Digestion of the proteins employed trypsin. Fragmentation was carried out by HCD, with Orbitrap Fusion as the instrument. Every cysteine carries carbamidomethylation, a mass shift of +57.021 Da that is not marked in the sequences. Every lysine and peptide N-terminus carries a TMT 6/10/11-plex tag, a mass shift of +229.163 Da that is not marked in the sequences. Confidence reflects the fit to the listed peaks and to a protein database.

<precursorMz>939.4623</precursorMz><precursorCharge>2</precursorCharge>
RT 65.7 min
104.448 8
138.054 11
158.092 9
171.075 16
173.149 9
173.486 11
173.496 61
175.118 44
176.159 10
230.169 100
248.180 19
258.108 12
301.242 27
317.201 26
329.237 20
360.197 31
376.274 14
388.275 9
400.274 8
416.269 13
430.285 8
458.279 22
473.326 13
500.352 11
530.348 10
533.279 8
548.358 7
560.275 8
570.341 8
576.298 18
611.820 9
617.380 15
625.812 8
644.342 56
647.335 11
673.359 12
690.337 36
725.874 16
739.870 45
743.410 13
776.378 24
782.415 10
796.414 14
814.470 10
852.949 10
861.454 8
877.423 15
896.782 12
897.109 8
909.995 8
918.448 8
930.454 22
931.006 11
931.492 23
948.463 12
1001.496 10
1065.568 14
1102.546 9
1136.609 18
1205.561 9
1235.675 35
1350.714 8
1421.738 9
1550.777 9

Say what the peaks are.
y1 +R 175.118, y3 +GQ 360.197, y5 +AE 560.275, y6 +L 673.359, y8 +QE 930.454, y9 +A 1001.496, y10 +T 1102.546, b1 +S 317.201, b2 +V 416.269, b3 +C 576.298, b4 +A 647.335, b5 +E 776.378, b6 +T 877.423, b7 +A 948.463, b9 +QE 1205.561, y1-NH3 158.092, a2 388.275, AEG internal 258.108, whole tag 230.169

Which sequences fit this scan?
{"SVCAETAQELAEGQR": 0.99}

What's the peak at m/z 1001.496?
What appears at m/z 1001.496 is y9, namely the last 9 residues (AQELAEGQR), charge 1+.

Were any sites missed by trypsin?
The peptide contains none.

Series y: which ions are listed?
y1, y3, y5, y6, y8, y9 and y10.